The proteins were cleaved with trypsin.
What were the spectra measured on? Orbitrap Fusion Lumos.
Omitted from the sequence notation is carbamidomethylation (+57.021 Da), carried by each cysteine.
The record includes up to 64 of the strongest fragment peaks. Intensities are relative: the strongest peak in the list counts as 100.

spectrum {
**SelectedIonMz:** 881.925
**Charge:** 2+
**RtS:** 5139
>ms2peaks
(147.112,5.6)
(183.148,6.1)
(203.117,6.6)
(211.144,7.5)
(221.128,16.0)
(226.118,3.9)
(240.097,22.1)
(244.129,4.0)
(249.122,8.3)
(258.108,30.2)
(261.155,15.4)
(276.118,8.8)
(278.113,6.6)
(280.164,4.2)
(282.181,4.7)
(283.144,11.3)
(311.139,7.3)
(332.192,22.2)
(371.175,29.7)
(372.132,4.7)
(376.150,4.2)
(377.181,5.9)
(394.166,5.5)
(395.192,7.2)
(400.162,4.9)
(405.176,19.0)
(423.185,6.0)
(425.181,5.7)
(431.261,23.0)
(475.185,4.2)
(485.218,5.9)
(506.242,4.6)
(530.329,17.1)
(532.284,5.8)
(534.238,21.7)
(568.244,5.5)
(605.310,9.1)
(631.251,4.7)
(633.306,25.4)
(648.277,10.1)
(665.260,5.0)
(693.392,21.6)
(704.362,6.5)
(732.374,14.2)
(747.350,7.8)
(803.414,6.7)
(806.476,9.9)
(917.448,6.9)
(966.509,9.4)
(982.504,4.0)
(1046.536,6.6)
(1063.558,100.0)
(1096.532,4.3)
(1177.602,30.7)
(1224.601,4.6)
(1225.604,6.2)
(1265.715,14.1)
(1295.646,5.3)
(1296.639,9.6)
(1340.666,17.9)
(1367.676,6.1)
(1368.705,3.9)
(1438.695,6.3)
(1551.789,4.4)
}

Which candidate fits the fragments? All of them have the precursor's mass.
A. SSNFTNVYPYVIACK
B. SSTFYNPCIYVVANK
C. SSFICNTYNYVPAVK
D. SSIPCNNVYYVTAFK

B fits best.

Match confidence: 0.99
Explained peaks: 147.112 y1, 221.128 TF-28 internal, 244.129 y2-17, 249.122 TF internal, 258.108 b3-18, 261.155 y2, 276.118 b3, 278.113 YN internal, 283.144 FY-28 internal, 311.139 FY internal, 332.192 y3, 371.175 PCI internal, 372.132 NPC internal, 395.192 a4, 405.176 b4-18, 423.185 b4, 425.181 FYN internal, 431.261 y4, 485.218 NPCI internal, 530.329 y5, 532.284 y9^2, 534.238 PCIY internal, 568.244 b5-18, 633.306 PCIYV internal, 693.392 y6, 732.374 PCIYVV internal, 806.476 y7, 966.509 y8, 1046.536 y9-17, 1063.558 y9, 1177.602 y10, 1340.666 y11